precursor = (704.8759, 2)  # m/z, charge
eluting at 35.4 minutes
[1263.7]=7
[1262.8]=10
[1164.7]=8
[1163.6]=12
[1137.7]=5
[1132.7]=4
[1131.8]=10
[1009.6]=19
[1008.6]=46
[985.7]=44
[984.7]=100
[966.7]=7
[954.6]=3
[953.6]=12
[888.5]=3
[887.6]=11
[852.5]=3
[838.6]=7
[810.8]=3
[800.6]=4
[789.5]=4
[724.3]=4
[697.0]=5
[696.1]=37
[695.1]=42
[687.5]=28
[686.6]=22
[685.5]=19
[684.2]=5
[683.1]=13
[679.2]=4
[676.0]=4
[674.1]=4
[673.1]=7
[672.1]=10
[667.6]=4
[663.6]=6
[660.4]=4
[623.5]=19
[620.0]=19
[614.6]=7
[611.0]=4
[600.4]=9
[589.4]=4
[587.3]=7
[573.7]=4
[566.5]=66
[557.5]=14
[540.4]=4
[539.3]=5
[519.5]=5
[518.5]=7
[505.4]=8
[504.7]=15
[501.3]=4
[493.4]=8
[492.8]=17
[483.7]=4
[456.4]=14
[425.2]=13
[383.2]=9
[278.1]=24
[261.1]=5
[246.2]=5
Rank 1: YNFPSDKTPIVK
Match probability: 0.99
Other contenders: n/a
Modifications: none | Formula: C66H101N15O19 | Calculated mass: 1407.7398 Da | Precursor mass error: -1.8 ppm | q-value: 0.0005 | Precursor neutral mass: 1407.737 Da | Order taken from the database: P9-I10
Ion assignments: 246.2 = y(2), 261.1 = b(2)-17, 278.1 = b(2), 425.2 = b(3), 456.4 = y(4), 492.8 = y(9)(2+), 505.4 = b(4)-17, 557.5 = y(5), 566.5 = y(10)(2+), 623.5 = y(11)(2+), 667.6 = y(6)-18, 685.5 = y(6), 724.3 = b(6), 800.6 = y(7), 852.5 = b(7), 887.6 = y(8), 888.5 = y(8)+i, 953.6 = b(8), 954.6 = b(8)+i, 966.7 = y(9)-18, 984.7 = y(9), 985.7 = y(9)+i, 1131.8 = y(10), 1132.7 = y(10)+i, 1163.6 = b(10), 1164.7 = b(10)+i, 1262.8 = b(11), 1263.7 = b(11)+i

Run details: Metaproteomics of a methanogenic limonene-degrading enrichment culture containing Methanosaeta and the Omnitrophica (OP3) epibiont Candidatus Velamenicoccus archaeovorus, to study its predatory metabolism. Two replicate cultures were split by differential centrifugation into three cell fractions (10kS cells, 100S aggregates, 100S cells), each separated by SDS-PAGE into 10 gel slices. Experimental condition: run type: fraction series; organism: Methanosaeta and Candidatus Velamenicoccus archaeovorus (enrichment culture); material: cells; medium: methanogenic medium with limonene as carbon source; extract: 10 000 S pellet (10kS cells); fraction: gel slice 02. Digestion: trypsin. The measurements used LTQ Orbitrap Velos as the mass spectrometer and CID for fragmentation. Fragment tolerance: 0.5 m/z.